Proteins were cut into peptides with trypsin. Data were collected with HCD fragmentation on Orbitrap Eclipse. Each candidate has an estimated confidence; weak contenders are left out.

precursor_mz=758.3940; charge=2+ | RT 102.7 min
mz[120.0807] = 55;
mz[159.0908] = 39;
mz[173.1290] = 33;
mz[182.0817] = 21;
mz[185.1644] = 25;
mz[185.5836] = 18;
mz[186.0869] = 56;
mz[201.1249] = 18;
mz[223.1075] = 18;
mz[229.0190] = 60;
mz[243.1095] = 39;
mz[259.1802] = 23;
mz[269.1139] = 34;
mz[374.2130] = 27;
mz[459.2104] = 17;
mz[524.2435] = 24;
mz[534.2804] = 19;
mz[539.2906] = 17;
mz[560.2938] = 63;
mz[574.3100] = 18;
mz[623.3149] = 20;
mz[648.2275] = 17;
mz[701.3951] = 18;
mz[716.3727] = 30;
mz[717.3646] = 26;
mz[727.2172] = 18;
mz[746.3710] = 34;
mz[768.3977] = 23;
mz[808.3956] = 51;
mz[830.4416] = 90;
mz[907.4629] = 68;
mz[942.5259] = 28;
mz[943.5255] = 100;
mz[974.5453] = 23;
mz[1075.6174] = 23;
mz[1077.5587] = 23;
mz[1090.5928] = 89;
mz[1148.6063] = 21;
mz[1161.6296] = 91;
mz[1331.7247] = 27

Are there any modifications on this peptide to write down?
None to report.

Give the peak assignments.
907.4629  b9
808.3956  b8
269.1139  y2
524.2435  b5
1077.5587  b11
182.0817  y1
1148.6063  b12
623.3149  b6
539.2906  b11^2

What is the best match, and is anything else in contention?
DASHLVGQVLGAVSY
Certainty: almost certain

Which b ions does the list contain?
b5, b6, b8, b9, b11 and b12.